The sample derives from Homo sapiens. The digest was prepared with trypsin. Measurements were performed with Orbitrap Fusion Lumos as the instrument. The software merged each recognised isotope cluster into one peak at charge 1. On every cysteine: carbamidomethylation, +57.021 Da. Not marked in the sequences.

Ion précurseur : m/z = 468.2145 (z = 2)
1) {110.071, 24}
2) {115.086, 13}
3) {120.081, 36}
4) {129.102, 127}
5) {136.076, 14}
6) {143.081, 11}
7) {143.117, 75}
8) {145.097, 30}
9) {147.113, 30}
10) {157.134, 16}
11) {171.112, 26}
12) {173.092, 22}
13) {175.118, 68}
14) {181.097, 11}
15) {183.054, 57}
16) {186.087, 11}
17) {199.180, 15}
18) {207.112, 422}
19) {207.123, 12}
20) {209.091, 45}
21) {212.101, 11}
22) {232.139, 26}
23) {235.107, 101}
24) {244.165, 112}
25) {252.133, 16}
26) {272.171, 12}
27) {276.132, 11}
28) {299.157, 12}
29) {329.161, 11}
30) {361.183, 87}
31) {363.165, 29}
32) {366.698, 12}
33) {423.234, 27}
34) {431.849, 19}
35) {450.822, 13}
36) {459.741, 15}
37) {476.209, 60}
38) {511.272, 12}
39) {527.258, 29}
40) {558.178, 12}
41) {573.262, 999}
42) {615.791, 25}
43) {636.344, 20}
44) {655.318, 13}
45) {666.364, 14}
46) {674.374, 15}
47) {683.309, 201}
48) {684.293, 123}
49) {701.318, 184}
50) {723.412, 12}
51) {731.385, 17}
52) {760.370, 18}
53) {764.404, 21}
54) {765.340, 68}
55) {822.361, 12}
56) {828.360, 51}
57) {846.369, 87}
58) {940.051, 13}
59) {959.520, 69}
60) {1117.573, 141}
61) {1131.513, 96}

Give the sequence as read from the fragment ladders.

Precursor m/z 468.2145, charge 2+, neutral mass 934.414 Da.

y series | from C-terminus | start H2O + H+ (19.018):
y1 175.118: +156.100 = R
y2 232.139: +57.021 = G
y3 361.183: +129.044 = tentatively E
y4 476.209: +115.026 = D
y5 573.262: +97.053 = P
y6 701.318: +128.056 = Q
Last y ion to whole peptide (MH+): 234.10 = a gap consistent with A + Y, or F + S, or H + P

b ladder, read from the N-terminal end, beginning with a proton (1.007):
b2 235.107: +234.100 = a gap consistent with A + Y, or F + S, or H + P
b3 363.165: +128.058 = Q

Sequence with mass gaps: <234.100>QPD<129.044>GR.

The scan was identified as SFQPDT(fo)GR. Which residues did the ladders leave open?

234.100 Da is SF, whose residues add up to 234.100.
129.044 Da is T(fo), whose residues add up to 129.043.
Calculated mass 934.414 Da; observed 934.414 Da.

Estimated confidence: 90%
Assigned peaks: 120.081 = immonium F; 175.118 = y1; 207.112 = a2; 232.139 = y2; 235.107 = b2; 276.132 = internal-FQ; 361.183 = y3; 363.165 = b3; 476.209 = y4; 573.262 = y5; 683.309 = y6-H2O; 684.293 = y6-NH3; 701.318 = y6